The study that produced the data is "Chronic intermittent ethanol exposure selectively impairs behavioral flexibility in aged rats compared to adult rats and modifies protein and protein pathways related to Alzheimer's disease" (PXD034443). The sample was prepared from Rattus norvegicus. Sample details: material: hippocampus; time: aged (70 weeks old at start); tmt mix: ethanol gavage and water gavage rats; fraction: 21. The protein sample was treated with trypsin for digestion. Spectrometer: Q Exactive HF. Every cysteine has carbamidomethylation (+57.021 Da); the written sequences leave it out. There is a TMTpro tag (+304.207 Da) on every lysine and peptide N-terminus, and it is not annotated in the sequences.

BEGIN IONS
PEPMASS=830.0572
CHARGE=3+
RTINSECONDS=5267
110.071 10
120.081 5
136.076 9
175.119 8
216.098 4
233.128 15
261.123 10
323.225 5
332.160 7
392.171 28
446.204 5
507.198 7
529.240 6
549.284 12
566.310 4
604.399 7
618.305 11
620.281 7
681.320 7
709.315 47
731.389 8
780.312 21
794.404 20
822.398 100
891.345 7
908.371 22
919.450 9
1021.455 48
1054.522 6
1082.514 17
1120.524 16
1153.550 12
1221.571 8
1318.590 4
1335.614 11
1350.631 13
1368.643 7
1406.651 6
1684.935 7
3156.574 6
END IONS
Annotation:
* 175.119 = y1 +R
* 392.171 = y3 +GC
* 507.198 = y4 +D
* 620.281 = y5 +L
* 780.312 = y6 +C
* 908.371 = y7 +Q
* 1021.455 = y8 +L
* 1120.524 = y9 +V
* 1221.571 = y10 +T
* 1335.614 = y11 +N
* 1406.651 = y12 +A
* 549.284 = b2 +ED
* 709.315 = b3 +C
* 822.398 = b4 +L
* 919.450 = b5 +P
* 1082.514 = b6 +Y
* 1153.550 = b7 +A
* 1368.643 = b9 +NT
* 891.345 = y7-NH3
* 1318.590 = y11-NH3
* 1350.631 = b9-H2O
* 681.320 = a3
* 794.404 = a4
* 1054.522 = a6
* 216.098 = internal NT
* 233.128 = internal PY-CO
* 261.123 = internal PY
* 332.160 = internal PYA
* 446.204 = internal PYAN
* 136.076 = imm Y
Candidate sequences: {"EDCLPYANTVLQCLDGCR": "almost certain"}
Mods: only the fixed ones
Molecular formula: C97[13C]7H167N27[15N]2O35S3
Calculated monoisotopic mass: 2487.1517 Da
Cleavages seen: 15 of 17
Measured neutral mass: 2487.150 Da
Residues whose order the peaks leave open: E1-D2, G16-C17